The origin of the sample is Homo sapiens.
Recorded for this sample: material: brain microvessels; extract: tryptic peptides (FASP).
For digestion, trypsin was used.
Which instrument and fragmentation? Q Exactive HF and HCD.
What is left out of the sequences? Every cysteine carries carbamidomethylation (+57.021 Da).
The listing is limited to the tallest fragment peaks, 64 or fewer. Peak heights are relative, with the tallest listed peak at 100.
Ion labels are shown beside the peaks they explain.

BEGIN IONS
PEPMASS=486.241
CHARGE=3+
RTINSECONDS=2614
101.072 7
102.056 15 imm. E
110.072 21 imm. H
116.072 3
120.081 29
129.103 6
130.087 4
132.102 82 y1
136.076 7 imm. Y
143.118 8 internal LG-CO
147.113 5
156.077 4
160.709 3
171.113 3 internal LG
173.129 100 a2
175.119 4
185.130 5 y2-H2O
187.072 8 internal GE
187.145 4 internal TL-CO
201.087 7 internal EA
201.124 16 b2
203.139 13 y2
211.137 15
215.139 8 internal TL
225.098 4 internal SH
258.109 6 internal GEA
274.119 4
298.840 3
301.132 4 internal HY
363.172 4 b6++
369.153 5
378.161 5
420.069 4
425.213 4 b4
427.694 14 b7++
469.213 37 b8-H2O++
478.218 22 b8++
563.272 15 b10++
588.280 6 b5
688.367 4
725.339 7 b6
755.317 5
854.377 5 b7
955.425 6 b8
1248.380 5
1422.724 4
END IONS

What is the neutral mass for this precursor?
1455.701 Da; that is (m/z − 1.00728) times 3.

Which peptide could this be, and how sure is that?
SISHYHETLGEAL - 0.99